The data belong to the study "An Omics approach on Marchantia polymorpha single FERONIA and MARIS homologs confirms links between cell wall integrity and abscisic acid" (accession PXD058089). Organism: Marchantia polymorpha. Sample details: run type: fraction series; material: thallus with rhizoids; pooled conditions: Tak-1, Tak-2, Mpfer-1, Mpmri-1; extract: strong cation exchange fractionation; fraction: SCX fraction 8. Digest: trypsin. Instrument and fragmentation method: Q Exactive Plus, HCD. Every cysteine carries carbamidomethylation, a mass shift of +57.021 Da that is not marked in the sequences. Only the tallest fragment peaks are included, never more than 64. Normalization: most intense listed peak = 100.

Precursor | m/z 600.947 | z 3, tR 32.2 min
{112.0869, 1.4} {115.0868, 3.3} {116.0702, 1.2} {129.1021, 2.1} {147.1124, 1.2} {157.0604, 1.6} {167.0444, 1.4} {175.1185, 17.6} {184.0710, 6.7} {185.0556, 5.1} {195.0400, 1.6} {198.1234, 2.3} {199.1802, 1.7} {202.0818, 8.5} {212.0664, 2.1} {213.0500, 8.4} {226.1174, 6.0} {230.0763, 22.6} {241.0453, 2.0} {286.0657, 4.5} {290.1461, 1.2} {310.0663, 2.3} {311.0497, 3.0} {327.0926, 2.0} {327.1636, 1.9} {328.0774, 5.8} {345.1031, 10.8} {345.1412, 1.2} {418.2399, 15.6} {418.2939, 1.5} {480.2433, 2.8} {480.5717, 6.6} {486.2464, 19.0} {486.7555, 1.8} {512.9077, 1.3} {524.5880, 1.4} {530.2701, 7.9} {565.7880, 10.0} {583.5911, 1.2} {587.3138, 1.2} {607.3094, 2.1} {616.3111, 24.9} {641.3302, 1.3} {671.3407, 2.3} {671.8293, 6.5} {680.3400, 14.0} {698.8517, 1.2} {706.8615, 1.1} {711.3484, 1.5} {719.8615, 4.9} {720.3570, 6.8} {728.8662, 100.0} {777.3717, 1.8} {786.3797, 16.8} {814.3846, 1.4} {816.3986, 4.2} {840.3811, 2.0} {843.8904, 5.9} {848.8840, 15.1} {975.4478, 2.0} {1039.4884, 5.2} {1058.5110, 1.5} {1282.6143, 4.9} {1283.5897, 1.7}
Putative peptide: NDDPQTASRPWDKDR - confident
Chemical formula: C74H113N25O28
Monoisotopic mass: 1799.8187 Da
Protein match: 3-oxoacyl-[acyl-carrier-protein] synthase I, chloroplastic (AXG93_1200s1550, A0A176WKY2)
Ion assignments:
{112.0869, 1.4}[imm(R-NH3)] {115.0868, 3.3}[?] {116.0702, 1.2}[?] {129.1021, 2.1}[?] {147.1124, 1.2}[?] {157.0604, 1.6}[?] {167.0444, 1.4}[?] {175.1185, 17.6}[y1] {184.0710, 6.7}[?] {185.0556, 5.1}[?] {195.0400, 1.6}[?] {198.1234, 2.3}[internal PQ-CO] {199.1802, 1.7}[?] {202.0818, 8.5}[a2] {212.0664, 2.1}[b2-H2O] {213.0500, 8.4}[b2-NH3] {226.1174, 6.0}[internal PQ] {230.0763, 22.6}[b2] {241.0453, 2.0}[?] {286.0657, 4.5}[?] {290.1461, 1.2}[y2] {310.0663, 2.3}[?] {311.0497, 3.0}[?] {327.0926, 2.0}[b3-H2O] {327.1636, 1.9}[internal PQT] {328.0774, 5.8}[b3-NH3] {345.1031, 10.8}[b3] {345.1412, 1.2}[?] {418.2399, 15.6}[y3] {418.2939, 1.5}[?] {480.2433, 2.8}[?] {480.5717, 6.6}[?] {486.2464, 19.0}[y12+++] {486.7555, 1.8}[y7++] {512.9077, 1.3}[?] {524.5880, 1.4}[y13+++] {530.2701, 7.9}[y8++] {565.7880, 10.0}[y9++] {583.5911, 1.2}[?] {587.3138, 1.2}[?] {607.3094, 2.1}[y10-H2O++] {616.3111, 24.9}[y10++] {641.3302, 1.3}[internal PQTASR] {671.3407, 2.3}[y11-H2O++] {671.8293, 6.5}[y11-NH3++] {680.3400, 14.0}[y11++] {698.8517, 1.2}[?] {706.8615, 1.1}[?] {711.3484, 1.5}[?] {719.8615, 4.9}[y12-H2O++] {720.3570, 6.8}[y12-NH3++] {728.8662, 100.0}[y12++] {777.3717, 1.8}[y13-H2O++] {786.3797, 16.8}[y13++] {814.3846, 1.4}[?] {816.3986, 4.2}[y6] {840.3811, 2.0}[?] {843.8904, 5.9}[y14++] {848.8840, 15.1}[?] {975.4478, 2.0}[?] {1039.4884, 5.2}[?] {1058.5110, 1.5}[?] {1282.6143, 4.9}[?] {1283.5897, 1.7}[?]